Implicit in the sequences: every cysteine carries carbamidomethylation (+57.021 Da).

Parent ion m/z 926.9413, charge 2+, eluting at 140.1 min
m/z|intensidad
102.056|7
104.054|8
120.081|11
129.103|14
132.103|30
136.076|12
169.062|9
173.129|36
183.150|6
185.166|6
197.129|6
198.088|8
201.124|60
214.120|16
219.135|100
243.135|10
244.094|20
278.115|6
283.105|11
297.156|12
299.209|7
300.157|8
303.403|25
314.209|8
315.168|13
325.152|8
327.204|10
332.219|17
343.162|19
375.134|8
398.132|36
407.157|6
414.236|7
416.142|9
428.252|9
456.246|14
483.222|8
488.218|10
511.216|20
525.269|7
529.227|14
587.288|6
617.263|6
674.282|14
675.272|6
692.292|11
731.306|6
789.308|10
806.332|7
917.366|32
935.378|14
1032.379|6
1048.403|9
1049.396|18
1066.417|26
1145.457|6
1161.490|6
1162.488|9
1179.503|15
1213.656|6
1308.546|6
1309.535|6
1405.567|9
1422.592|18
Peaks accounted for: 102.056 is a1, 104.054 is imm M, 132.103 is y1, 136.076 is imm Y, 169.062 is b2-H2O, 201.124 is y2-H2O, 214.120 is internal GGV, 219.135 is y2, 243.135 is internal IE, 244.094 is internal NE, 278.115 is internal YN, 283.105 is b3-H2O, 300.157 is internal IEG, 314.209 is y3-H2O, 327.204 is internal GGVI, 332.219 is y3, 343.162 is internal NDL, 375.134 is internal NEM, 398.132 is b4-H2O, 407.157 is internal YNE, 416.142 is b4, 488.218 is internal NEMI, 511.216 is b5-H2O, 529.227 is b5, 674.282 is b6-H2O, 692.292 is b6, 789.308 is b7-NH3, 806.332 is b7, 917.366 is b8-H2O, 935.378 is b8, 1048.403 is b9-H2O, 1049.396 is b9-NH3, 1066.417 is b9, 1161.490 is b10-H2O, 1179.503 is b10, 1308.546 is b11, 1405.567 is b13-NH3, 1422.592 is b13
First choice: EGNDLYNEMIEGGVISL (99%)
Chemical formula: C79H125N19O30S; Theoretical neutral mass: 1851.8560 Da; Precursor error: +6.5 ppm; Order not fixed by the main ion series: E1-D4

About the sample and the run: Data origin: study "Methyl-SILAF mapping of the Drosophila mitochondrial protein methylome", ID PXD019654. The sample derives from Drosophila melanogaster. Protease used: trypsin. Precursor fragmentation: HCD.